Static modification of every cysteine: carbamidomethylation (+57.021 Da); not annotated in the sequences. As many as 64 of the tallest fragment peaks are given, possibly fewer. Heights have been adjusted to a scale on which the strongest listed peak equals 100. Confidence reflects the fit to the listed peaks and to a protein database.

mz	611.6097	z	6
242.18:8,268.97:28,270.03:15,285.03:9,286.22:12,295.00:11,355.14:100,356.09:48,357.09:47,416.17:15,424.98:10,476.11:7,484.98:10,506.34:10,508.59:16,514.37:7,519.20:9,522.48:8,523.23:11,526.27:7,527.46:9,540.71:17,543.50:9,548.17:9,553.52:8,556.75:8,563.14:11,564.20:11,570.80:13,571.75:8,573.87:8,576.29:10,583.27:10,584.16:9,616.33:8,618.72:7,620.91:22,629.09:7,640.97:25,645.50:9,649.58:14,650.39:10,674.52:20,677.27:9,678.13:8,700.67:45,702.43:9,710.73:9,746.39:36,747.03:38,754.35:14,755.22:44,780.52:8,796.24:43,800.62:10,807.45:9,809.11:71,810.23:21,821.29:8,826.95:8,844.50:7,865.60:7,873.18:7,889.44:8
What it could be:
* GLAEGDHGFHVHQFGDN[Deamidated]TQGCTSAGPHFNPESKK - less likely, 25%
* GLAEGDHGFHVHQ[Deamidated]FGDNTQGCTSAGPHFNPESKK - less likely, 25%
* GLAEGDHGFHVHQFGDNTQ[Deamidated]GCTSAGPHFNPESKK - less likely, 20%
* GLAEGDHGFHVHQFGDNTQGCTSAGPHFNPESKK via the M+1 peak - less likely, 10%
Annotated peaks (first sequence): {"809.11": "y15^2", "700.67": "y13^2", "570.80": "y10^2", "702.43": "y6", "242.18": "b3", "780.52": "y14^2", "873.18": "y16^2"}

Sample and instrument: The sample material stems from Sus scrofa domesticus. Experimental condition: strain: Pietrain; material: epididymal spermatozoa; health: mature fertile; fraction: gel band 17; extract: SDS extraction, SDS-PAGE in-gel tryptic digest. Digested with trypsin. Acquired on LTQ Orbitrap Velos with CID. Fragment masses are of low resolution, good to about 0.5 m/z.